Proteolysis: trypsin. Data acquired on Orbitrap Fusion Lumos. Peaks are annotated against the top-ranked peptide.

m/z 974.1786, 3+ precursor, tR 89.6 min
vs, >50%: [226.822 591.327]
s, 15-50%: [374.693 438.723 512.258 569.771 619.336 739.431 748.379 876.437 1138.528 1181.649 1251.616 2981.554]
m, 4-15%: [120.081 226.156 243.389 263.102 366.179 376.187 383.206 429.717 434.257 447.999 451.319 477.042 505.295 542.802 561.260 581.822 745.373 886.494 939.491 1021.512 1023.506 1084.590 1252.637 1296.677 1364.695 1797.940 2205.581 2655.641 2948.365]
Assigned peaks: F immonium 120.08, internal FD 263.10, internal FDL 376.19, b1 434.26, y1 451.32, b2 505.30, y7^2 542.80, y8^2 591.33, b3 619.34, y4 739.43, b4 748.38, b5 876.44, y5 886.49, b6 1023.51, y7 1084.59, b7 1138.53, y8 1181.65, b8 1251.62, y9 1296.68, b9 1364.70
Top candidate: [TMTpro]-EANEQFDLIFIDPPTFSNSK[TMTpro] (99%)
Modifications: a TMTpro tag on the N-terminus and a TMTpro tag on K20
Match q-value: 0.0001
Observed mass: 2919.514 Da